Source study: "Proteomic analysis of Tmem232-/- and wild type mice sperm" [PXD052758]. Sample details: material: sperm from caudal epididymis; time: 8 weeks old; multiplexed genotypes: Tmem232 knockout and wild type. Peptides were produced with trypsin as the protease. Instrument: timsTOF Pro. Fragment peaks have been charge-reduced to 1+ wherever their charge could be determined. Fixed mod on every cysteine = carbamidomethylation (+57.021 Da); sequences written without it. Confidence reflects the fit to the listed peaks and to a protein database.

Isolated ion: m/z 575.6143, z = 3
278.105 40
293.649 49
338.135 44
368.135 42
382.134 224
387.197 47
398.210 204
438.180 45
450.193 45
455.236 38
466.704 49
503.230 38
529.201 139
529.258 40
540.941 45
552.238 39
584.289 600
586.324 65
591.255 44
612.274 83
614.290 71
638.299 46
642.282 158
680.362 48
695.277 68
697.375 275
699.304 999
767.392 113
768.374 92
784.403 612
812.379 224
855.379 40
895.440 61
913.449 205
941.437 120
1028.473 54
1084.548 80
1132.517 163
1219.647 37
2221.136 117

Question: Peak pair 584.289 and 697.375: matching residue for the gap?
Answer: The residue matching the gap of 113.086 is leucine or isoleucine (L/I), residue mass 113.084.

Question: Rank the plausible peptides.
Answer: DEHFLGIESLWNHK
Estimated confidence: near certain, 99%

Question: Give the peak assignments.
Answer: 382.134 [b3], 387.197 [internal SLW], 398.210 [y3], 455.236 [internal HFLG], 529.201 [b4], 584.289 [y4], 614.290 [a5], 642.282 [b5], 697.375 [y5], 699.304 [b6], 767.392 [y6-NH3], 784.403 [y6], 812.379 [b7], 895.440 [y7-H2O], 913.449 [y7], 941.437 [b8], 1028.473 [b9]